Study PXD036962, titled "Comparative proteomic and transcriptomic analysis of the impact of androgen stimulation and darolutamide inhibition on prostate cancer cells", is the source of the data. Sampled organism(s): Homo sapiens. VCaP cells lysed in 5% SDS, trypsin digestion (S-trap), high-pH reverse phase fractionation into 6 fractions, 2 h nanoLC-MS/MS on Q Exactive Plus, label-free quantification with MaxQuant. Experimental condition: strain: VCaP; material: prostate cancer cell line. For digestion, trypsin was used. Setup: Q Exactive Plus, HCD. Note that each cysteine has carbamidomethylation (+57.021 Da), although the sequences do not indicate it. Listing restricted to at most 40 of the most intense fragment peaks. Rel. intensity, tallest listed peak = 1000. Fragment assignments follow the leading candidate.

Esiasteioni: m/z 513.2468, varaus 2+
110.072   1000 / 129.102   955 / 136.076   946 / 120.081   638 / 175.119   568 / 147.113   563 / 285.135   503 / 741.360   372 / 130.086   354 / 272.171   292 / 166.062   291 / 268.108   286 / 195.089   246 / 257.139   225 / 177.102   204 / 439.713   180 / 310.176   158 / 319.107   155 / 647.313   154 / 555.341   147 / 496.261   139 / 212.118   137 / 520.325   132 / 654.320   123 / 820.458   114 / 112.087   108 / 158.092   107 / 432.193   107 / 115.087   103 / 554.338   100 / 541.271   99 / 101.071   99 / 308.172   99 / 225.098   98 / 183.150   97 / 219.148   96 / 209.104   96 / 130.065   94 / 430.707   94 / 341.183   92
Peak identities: y1 +K 147.11, y2 +Y 310.18, y6 741.36, y7^2 +H 439.71, b2 +FH 285.14, y1-18 129.10, y1-17 130.09, y7-18^2 430.71, a2 257.14, internal HS 225.10, internal SAC 319.11, internal SACL 432.19, imm H 110.07, imm F 120.08, imm Y 136.08
Sequences that fit:
* FHSACLYK, probability 99%
Modifications: only the fixed ones; Monoisotopic mass: 1024.4800 Da; Precursor mass error: -1.0 ppm; Bond coverage: 4 of 7; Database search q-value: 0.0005; Source protein: E3 ubiquitin-protein ligase listerin (LTN1, O94822); Residues: 1741-1748; Neutral mass: 1024.479 Da; Residues whose order the peaks leave open: S3-L6